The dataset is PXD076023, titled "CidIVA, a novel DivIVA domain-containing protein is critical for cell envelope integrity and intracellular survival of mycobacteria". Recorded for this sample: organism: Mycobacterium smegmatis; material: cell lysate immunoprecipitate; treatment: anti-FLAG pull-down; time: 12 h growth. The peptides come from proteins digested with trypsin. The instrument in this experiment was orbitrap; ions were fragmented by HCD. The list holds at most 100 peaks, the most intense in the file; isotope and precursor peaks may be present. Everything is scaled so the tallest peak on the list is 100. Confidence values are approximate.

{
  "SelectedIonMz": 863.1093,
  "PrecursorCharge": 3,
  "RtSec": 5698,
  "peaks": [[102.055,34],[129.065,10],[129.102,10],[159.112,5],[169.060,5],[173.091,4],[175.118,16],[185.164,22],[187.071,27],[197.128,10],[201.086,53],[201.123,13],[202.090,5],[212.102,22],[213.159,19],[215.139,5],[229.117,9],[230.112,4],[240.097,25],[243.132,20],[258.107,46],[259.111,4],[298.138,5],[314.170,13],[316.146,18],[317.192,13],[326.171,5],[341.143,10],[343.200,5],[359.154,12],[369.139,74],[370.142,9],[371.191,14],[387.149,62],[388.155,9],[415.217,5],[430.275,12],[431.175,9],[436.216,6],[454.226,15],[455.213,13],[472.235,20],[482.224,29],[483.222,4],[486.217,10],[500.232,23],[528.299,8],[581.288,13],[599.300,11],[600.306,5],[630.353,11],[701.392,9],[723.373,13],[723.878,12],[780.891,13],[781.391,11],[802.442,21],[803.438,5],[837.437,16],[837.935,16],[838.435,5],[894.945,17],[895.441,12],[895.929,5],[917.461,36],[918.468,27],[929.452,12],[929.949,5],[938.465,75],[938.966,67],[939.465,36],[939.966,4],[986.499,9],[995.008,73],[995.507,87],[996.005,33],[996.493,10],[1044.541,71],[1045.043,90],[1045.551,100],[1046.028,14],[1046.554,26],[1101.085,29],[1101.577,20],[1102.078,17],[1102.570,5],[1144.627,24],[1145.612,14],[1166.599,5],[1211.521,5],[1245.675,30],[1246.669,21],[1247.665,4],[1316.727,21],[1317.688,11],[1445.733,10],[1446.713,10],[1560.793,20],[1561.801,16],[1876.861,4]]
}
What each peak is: {"175.118": "y1", "317.192": "y3", "430.275": "y4", "630.353": "y6", "701.392": "y7", "802.442": "y8", "917.461": "y9", "1144.627": "y11", "1245.675": "y12", "1316.727": "y13", "723.373": "y14++", "1560.793": "y15", "780.891": "y15++", "837.437": "y16++", "894.945": "y17++", "938.465": "y18++", "995.008": "y19++", "1044.541": "y20++", "1101.085": "y21++", "187.071": "b2", "258.107": "b3", "387.149": "b4", "500.232": "b5", "599.300": "b6", "929.452": "y18-H2O++", "986.499": "y19-NH3++", "169.060": "b2-H2O", "240.097": "b3-H2O", "369.139": "b4-H2O", "482.224": "b5-H2O", "581.288": "b6-H2O", "102.055": "a1", "230.112": "a3", "359.154": "a4", "472.235": "a5", "129.065": "GA internal", "173.091": "AT internal", "185.164": "IV-CO internal", "201.086": "AE internal", "201.123": "IS internal", "213.159": "IV internal", "215.139": "EI-CO internal", "229.117": "DI internal", "243.132": "EI internal", "298.138": "ISD-H2O internal", "314.170": "AEI internal", "316.146": "ISD internal", "371.191": "GAEI internal", "415.217": "VISD internal", "431.175": "SDID internal", "202.090": "AE internal isotope", "259.111": "b3 isotope", "370.142": "b4-H2O isotope", "388.155": "b4 isotope", "600.306": "b6 isotope", "723.878": "y14++ isotope", "781.391": "y15++ isotope", "803.438": "y8 isotope", "837.935": "y16++ isotope", "838.435": "y16++ 2nd isotope", "895.441": "y17++ isotope", "918.468": "y9 isotope", "929.949": "y18-H2O++ isotope", "938.966": "y18++ isotope", "939.465": "y18++ 2nd isotope", "939.966": "y18++ 3rd isotope", "995.507": "y19++ isotope", "996.005": "y19++ 2nd isotope", "1045.043": "y20++ isotope", "1045.551": "y20++ 2nd isotope", "1101.577": "y21++ isotope", "1102.078": "y21++ 2nd isotope", "1246.669": "y12 isotope", "1247.665": "y12 2nd isotope", "1561.801": "y15 isotope"}
Rank 1: EGAEIVISDIDEATVKDTAAEIAAR (confident)
Elemental formula: C109H183N29O43
Theoretical neutral mass: 2586.3025 Da
Matched intensity: 88%
Precursor neutral mass: 2586.306 Da
Stretches of unproven order: E1-G2, V15-K16, A20-E21